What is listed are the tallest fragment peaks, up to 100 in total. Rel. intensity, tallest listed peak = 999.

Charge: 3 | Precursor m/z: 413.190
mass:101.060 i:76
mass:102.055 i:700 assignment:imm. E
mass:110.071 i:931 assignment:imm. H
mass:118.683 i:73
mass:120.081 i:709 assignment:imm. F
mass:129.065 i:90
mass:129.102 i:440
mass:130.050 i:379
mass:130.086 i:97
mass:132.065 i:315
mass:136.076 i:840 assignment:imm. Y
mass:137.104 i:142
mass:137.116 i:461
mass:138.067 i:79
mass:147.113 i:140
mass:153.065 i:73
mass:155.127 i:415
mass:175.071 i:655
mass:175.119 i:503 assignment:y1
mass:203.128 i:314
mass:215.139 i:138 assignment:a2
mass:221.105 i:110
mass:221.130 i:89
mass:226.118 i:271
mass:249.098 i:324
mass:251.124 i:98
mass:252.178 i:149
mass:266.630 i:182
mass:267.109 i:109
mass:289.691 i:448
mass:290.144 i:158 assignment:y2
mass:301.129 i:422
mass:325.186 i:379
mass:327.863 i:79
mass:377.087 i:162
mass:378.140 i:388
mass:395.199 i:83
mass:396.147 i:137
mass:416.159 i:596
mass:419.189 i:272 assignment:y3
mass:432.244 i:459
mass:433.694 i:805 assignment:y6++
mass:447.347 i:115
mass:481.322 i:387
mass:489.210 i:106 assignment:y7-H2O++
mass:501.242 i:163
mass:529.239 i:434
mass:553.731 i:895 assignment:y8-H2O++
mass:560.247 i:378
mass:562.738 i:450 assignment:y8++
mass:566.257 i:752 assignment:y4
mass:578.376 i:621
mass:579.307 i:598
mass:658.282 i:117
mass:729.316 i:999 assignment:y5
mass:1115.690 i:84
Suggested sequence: IEQ[Deamidated]HYFEDR - fairly high
Modifications: deamidation on Q3 | Theoretical neutral mass: 1236.5411 Da | Intensity explained: 43% | Bonds covered: 7 of 8 | Source protein: Metaxin-2 (MTX2, O75431) | Location: 249-257 | Organism: Homo sapiens | Stretches of unproven order: E2-Q3

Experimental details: Sample from Homo sapiens. The proteins had been digested by trypsin. Method used for fragmentation: HCD.